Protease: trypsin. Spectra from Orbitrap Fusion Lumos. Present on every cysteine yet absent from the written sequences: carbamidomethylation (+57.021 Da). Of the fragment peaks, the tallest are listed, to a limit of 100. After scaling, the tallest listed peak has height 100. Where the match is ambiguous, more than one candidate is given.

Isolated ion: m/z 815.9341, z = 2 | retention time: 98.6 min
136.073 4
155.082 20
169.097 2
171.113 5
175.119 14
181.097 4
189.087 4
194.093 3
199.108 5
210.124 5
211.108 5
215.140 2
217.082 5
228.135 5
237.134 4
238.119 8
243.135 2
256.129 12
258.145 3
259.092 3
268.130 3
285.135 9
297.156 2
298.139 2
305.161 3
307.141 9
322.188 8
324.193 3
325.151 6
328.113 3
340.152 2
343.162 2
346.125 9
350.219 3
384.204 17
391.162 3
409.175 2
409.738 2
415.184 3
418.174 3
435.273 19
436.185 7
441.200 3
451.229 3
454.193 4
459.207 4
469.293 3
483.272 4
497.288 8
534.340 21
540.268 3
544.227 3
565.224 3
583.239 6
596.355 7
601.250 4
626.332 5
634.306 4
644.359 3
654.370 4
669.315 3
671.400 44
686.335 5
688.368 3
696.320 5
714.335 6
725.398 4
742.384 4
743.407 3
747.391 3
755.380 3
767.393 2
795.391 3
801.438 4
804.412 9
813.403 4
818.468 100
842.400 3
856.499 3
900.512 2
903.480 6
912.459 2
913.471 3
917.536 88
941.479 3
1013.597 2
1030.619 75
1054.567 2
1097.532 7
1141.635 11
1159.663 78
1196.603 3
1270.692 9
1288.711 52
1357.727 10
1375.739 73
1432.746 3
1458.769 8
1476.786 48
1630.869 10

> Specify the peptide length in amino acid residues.
It has 14 residues.

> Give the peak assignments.
175.119,y(1) +R
322.188,y(2) +F
435.273,y(3) +L
534.340,y(4) +V
671.400,y(5) +H
818.468,y(6) +F
917.536,y(7) +V
1030.619,y(8) +L
1159.663,y(9) +E
1288.711,y(10) +E
1375.739,y(11) +S
688.368,y(11)++
1476.786,y(12) +T
155.082,b(2) +GP
256.129,b(3) +T
343.162,b(4) +S
601.250,b(6) +EE
714.335,b(7) +L
813.403,b(8) +V
1097.532,b(10) +FH
1196.603,b(11) +V
305.161,y(2)-NH3
654.370,y(5)-NH3
801.438,y(6)-NH3
900.512,y(7)-NH3
1013.597,y(8)-NH3
1270.692,y(10)-H2O
1357.727,y(11)-H2O
1458.769,y(12)-H2O
238.119,b(3)-H2O
325.151,b(4)-H2O
454.193,b(5)-H2O
583.239,b(6)-H2O
696.320,b(7)-H2O
795.391,b(8)-H2O
540.268,b(10)-H2O++
228.135,a(3)
686.335,a(7)
1630.869,precursor
171.113,internal-PT-CO
181.097,internal-PT-H2O
189.087,internal-TS
199.108,internal-PT
215.140,internal-EL-CO
217.082,internal-SE
237.134,internal-HV
243.135,internal-EL
259.092,internal-EE
285.135,internal-FH
328.113,internal-SEE-H2O
346.125,internal-SEE
350.219,internal-HVL
384.204,internal-VFH
415.184,internal-PTSE
459.207,internal-SEEL
483.272,internal-VFHV
497.288,internal-LVFH
544.227,internal-PTSEE

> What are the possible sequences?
{"GPTSEELVFHVLFR": "99%"}
Probable co-eluting peptide: VGTLDQLVGLSDDLGK (2+, m/z 815.44): b(3) 258.145, y(6) 634.306, y(7) 747.391, y(8) 804.412, y(9) 903.480